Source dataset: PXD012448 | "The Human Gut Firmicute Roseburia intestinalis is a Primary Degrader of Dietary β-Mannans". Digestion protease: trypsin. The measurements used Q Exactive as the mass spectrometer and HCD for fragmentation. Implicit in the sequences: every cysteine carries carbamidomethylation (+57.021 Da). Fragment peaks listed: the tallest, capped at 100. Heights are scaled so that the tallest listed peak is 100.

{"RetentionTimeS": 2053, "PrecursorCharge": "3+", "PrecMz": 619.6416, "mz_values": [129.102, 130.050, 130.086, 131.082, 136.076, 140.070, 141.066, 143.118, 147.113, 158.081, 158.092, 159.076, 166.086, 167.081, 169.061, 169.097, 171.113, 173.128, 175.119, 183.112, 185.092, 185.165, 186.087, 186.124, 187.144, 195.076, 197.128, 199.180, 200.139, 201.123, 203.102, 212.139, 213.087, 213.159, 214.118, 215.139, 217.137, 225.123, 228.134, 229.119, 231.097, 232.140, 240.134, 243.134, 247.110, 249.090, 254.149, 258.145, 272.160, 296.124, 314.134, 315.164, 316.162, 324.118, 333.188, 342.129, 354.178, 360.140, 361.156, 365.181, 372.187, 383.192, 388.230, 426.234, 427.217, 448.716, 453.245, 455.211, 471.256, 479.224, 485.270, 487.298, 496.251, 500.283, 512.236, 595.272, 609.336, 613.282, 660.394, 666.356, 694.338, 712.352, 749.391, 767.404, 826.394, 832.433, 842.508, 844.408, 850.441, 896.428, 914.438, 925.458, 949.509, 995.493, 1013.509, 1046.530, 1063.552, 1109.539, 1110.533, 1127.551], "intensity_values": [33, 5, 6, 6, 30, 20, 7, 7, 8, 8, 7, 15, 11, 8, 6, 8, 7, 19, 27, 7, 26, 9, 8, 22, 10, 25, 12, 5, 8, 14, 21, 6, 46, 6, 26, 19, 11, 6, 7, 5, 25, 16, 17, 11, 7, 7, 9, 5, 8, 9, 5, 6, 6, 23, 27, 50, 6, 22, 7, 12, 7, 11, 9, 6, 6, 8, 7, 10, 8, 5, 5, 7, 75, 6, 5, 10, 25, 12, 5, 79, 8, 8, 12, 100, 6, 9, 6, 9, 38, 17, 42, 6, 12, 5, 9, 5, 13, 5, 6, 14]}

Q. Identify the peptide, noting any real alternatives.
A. ETELGTVNVM[+15.9949]TGIYTGR
Estimated probability: 99%
Also possible: nothing close

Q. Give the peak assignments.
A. int GT-CO at 131.082 | Y immonium at 136.076 | int GT-H2O at 141.066 | int LG-CO at 143.118 | y1-NH3 at 158.092 | int GT at 159.076 | int LG at 171.113 | int TV-CO at 173.128 | y1 at 175.119 | int TV-H2O at 183.112 | int VN-CO at 186.124 | int TV at 201.123 | a2 at 203.102 | b2-H2O at 213.087 | int VN at 214.118 | int EL-CO at 215.139 | int EL-H2O at 225.123 | b2 at 231.097 | y2 at 232.140 | int GTV-H2O at 240.134 | int EL at 243.134 | int VM[+15.9949] at 247.110 | int M[+15.9949]T at 249.090 | int LGT-H2O at 254.149 | int GTV at 258.145 | int LGT at 272.160 | int TVN at 315.164 | y3-NH3 at 316.162 | y3 at 333.188 | b3-H2O at 342.129 | b3 at 360.140 | int NVM[+15.9949] at 361.156 | int GTVN at 372.187 | y8-H2O^2 at 448.716 | b4-H2O at 455.211 | y4-NH3 at 479.224 | y4 at 496.251 | b5-H2O at 512.236 | y5 at 609.336 | b6-H2O at 613.282 | y6 at 666.356 | b7-H2O at 712.352 | y14^2 at 749.391 | y7 at 767.404 | b8-H2O at 826.394 | b8 at 844.408 | y8-CH4SO at 850.441 | y8-H2O at 896.428 | y8 at 914.438 | b9-H2O at 925.458 | y9-CH4SO at 949.509 | y9-H2O at 995.493 | y9 at 1013.509 | y10-CH4SO at 1063.552 | y10-H2O at 1109.539 | y10-NH3 at 1110.533 | y10 at 1127.551

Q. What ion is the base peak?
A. It is y7 at m/z 767.404: the last 7 residues (TGIYTGR), charge 1+.

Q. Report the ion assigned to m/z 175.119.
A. The ion y1 accounts for m/z 175.119: the last residue (R), charge 1+.

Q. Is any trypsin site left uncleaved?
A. No missed cleavages.